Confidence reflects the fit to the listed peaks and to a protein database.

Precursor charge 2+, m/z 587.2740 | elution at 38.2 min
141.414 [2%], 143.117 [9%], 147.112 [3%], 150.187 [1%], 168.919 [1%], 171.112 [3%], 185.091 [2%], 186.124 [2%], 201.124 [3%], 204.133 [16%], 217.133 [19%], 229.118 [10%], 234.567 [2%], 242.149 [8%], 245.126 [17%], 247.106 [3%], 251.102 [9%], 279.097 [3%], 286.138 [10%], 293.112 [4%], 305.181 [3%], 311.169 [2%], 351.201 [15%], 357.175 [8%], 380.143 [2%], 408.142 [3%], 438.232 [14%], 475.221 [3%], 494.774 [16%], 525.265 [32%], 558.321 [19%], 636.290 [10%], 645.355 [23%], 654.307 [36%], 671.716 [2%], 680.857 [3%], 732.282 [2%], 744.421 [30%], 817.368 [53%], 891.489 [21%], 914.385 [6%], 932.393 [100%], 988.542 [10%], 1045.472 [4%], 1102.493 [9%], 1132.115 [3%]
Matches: {"AGLDYESSFGK": "99%"}
Formula: C52H76N12O19
Monoisotopic mass: 1172.5350 Da
Error: -1.3 ppm
Bonds covered: 10 of 10
Observed mass: 1172.533 Da
Order not shown by the fragments: none
Fragment assignments: 143.117 = int. GL-CO, 147.112 = y1, 171.112 = int. GL, 186.124 = y2-H2O, 201.124 = int. LD-CO, 204.133 = y2, 229.118 = int. LD, 242.149 = b3, 251.102 = int. DY-CO, 279.097 = int. DY, 286.138 = int. GLD, 293.112 = int. YE, 351.201 = y3, 357.175 = b4, 380.143 = int. YES, 438.232 = y4, 525.265 = y5, 636.290 = y6-H2O, 654.307 = y6, 817.368 = y7, 914.385 = y8-H2O, 932.393 = y8, 1045.472 = y9, 1102.493 = y10
Likely co-fragmented peptide: VSPFVSPGVASK, charge 2, m/z 587.83; its peaks: 305.181 = y3, 558.321 = y6, 645.355 = y7, 744.421 = y8, 891.489 = y9, 988.542 = y10

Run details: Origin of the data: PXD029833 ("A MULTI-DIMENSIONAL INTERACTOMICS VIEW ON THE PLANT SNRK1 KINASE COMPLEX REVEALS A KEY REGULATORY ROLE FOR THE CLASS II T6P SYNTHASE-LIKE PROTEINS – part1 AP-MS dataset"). This sample is of Arabidopsis thaliana origin. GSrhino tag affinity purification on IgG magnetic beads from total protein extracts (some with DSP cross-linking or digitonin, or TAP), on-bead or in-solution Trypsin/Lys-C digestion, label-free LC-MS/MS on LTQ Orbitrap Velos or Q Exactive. The peptides result from digestion with trypsin.